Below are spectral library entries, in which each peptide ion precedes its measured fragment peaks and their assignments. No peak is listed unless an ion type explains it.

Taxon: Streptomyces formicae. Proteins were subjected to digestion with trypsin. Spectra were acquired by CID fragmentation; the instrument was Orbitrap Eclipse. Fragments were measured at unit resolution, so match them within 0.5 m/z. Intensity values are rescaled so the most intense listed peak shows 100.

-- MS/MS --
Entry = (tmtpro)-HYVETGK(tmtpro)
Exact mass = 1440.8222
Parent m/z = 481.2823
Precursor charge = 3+
833.6   4 "b_4"
739.3   6 "y_4 iso1"
738.4   32 "y_4"
704.4   11 "b_3"
676.4   43 "a_3"
610.3   7 "y_3 iso1"
609.4   50 "y_3"
605.4   14 "b_2"
509.3   7 "y_2 iso1"
508.3   45 "y_2"
475.3   74 "parent-H2O(3+)"
467.8   45 "b_5(2+)"
451.3   34 "y_1"
442.2   19 "b_1"
419.2   15 "y_5(2+)"
417.2   100 "b_4(2+)"
369.7   5 "y_4(2+)"
352.6   44 "b_3(2+)"
303.1   32 "b_2(2+)"
Certainty: 98%

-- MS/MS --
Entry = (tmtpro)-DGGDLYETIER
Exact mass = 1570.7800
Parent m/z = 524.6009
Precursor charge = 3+
925.5   8 "b_6"
811.4   11 "y_6 iso1"
810.4   38 "y_6"
792.4   20 "y_6-H2O"
763.4   24 "b_5 iso1"
762.4   93 "b_5"
699.4   15 "b_10(2+)"
649.3   53 "b_4"
648.4   17 "y_5 iso1"
647.4   78 "y_5"
634.8   11 "b_9(2+)"
625.8   16 "b_9-H2O(2+)"
578.3   21 "b_8(2+)"
519.3   10 "y_4 iso1"
518.4   48 "y_4"
506.3   32 "a_3"
463.2   100 "b_6(2+)"
462.2   9 "y_7(2+)"
459.3   6 "b_2-H2O"
418.1   6 "y_3 iso1"
417.2   22 "y_3"
405.7   32 "y_6(2+)"
396.7   16 "y_6-H2O(2+)"
381.7   34 "b_5(2+)"
324.1   5 "y_5(2+)"
304.1   19 "y_2"
175.1   8 "y_1"
Certainty: 99%

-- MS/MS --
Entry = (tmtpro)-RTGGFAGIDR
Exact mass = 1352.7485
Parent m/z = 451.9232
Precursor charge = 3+
659.4   5 "b_4-NH3"
590.5   100 "b_9(2+)"
532.8   9 "b_8(2+)"
531.4   10 "y_5"
476.4   5 "b_7(2+)"
460.2   5 "y_4"
446.0   15 "parent-H2O(3+)"
443.3   8 "y_4-NH3"
175.1   14 "y_1"
Certainty: 99%